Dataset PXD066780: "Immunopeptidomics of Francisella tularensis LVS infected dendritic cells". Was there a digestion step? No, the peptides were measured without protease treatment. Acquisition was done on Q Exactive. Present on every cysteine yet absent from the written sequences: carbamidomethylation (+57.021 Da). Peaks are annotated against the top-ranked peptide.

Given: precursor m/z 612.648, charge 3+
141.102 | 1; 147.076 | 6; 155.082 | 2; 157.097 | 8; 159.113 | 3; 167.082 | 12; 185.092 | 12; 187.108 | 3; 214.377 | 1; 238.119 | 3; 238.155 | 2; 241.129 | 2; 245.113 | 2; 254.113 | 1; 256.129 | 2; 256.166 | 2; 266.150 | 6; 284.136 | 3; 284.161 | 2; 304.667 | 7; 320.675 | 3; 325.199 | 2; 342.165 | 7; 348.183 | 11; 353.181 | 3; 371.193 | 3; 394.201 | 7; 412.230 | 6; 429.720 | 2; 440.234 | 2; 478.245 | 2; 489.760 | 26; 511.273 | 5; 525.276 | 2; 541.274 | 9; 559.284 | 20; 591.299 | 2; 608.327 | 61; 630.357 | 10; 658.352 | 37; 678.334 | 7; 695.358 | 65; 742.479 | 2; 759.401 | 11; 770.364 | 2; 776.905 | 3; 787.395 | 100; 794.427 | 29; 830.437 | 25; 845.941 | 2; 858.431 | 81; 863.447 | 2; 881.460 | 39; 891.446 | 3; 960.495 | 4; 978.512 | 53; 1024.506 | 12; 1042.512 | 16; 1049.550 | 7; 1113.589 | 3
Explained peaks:
* 147.076 = y1
* 157.097 = int PS-CO
* 159.113 = int VS-CO
* 167.082 = int PS-H2O
* 185.092 = int PS
* 187.108 = int VS
* 238.119 = int APS-H2O
* 256.129 = int APS
* 266.150 = int PSV-H2O
* 284.136 = y2
* 284.161 = int PSV
* 304.667 = y5++
* 320.675 = b6-H2O++
* 325.199 = int PAR
* 348.183 = y6++
* 371.193 = int PSVS
* 394.201 = b7++
* 412.230 = int SPAR
* 429.720 = b8++
* 440.234 = y3
* 478.245 = b9++
* 489.760 = y9++
* 511.273 = y4
* 525.276 = y10++
* 541.274 = b5-H2O
* 559.284 = b5
* 591.299 = y5-NH3
* 608.327 = y5
* 630.357 = a6
* 658.352 = b6
* 678.334 = y6-NH3
* 695.358 = y6
* 759.401 = a7
* 770.364 = b7-NH3
* 776.905 = b15++
* 787.395 = b7
* 794.427 = y7
* 830.437 = a8
* 858.431 = b8
* 863.447 = y8-H2O
* 881.460 = y8
* 960.495 = y9-H2O
* 978.512 = y9
* 1024.506 = b10-H2O
* 1042.512 = b10
* 1049.550 = y10
Hits:
#1 REVSSVEAPSVSPARHQ [very likely, 90%]
Mods: none | Chemical formula: C76H126N26O27 | Bonds covered: 12 of 16 | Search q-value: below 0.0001 | Protein match: Low-density lipoprotein receptor-related protein 12 (Lrp12, Q8BUJ9) | Protein positions: 708-724